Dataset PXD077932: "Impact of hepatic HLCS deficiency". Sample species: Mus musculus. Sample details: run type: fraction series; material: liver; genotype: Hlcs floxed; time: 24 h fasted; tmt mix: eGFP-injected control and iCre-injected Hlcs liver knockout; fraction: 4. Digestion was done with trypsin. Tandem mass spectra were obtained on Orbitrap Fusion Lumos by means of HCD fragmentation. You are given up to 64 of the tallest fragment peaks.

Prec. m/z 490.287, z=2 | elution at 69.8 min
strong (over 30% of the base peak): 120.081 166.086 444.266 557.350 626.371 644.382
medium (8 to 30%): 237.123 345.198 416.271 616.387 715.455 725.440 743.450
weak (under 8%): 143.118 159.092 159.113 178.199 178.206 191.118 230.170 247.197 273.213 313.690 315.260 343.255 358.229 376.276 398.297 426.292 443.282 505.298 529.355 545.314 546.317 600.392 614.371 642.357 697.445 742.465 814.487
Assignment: [+229.1629]-DVLSVAF (99%)
Modifications: a TMT 6/10/11-plex tag on the N-terminus | Chemical formula: C43[13C]4H75N8[15N]O13 | Monoisotopic mass: 978.5589 Da | Backbone bonds with an ion: 6 of 6 | From protein: Small ribosomal subunit protein RACK1 (Rack1, P68040) | Residues: 107-113 | Precursor neutral mass: 978.559 Da
Fragment annotation: 644.382 [b4], 626.371 [b4-H2O], 557.350 [b3], 166.086 [y1], 444.266 [b2], 120.081 [imm. F], 345.198 [b1], 725.440 [b5-H2O], 616.387 [a4], 743.450 [b5], 416.271 [a2], 237.123 [y2], 715.455 [a5], 230.170 [intact tag], 529.355 [a3], 814.487 [b6]